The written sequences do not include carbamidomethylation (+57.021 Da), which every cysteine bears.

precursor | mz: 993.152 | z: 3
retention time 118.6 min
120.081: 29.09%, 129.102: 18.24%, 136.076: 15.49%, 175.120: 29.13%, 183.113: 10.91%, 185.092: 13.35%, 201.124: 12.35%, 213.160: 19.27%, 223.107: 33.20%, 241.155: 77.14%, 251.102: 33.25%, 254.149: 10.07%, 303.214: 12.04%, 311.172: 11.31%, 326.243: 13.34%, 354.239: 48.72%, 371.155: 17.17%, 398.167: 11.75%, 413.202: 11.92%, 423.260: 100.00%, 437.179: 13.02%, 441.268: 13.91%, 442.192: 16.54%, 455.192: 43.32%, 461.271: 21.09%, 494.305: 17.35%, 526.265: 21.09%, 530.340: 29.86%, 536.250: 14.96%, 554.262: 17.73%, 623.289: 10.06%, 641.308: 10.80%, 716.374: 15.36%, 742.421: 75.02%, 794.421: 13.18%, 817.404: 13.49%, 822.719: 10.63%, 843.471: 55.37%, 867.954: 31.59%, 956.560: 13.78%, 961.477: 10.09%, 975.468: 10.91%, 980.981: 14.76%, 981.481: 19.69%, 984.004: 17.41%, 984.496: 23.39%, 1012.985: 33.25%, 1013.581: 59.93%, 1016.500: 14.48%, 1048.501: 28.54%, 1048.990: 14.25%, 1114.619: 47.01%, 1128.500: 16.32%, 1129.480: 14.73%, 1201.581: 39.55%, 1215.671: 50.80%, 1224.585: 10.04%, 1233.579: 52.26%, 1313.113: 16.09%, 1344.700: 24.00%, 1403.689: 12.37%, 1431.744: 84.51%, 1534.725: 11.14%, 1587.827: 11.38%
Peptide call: (+27.99)-VIISAPSADAPM(+15.99)FVMGVNHEKYDNSLK, unlikely; or (+27.99)-VIISAPSADAP(+15.99)MFVMGVNHEKYDNSLK, unlikely
Fragment assignments, assuming the first: imm F at 120.081, y1-H2O+ at 129.102, imm Y at 136.076, a2+ at 213.160, b2+ at 241.155, a3+ at 326.243, b3+ at 354.239, int(PSAD) at 371.155, b4-H2O+ at 423.260, b4+ at 441.268, int(PSADA) at 442.192, y4+ at 461.271, y14++ at 817.404, y17-CH4SO++ at 980.981, y17-CH4SO++ M+1 at 981.481, y17++ at 1012.985, y18-CH4SO++ at 1016.500, y18++ at 1048.501, b22++ at 1201.581, y22++ at 1233.579, y12+ at 1403.689, y13+ at 1534.725

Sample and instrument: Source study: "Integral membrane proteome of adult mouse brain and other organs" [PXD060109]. Biological source: Mus musculus. Peptides were produced with trypsin as the protease.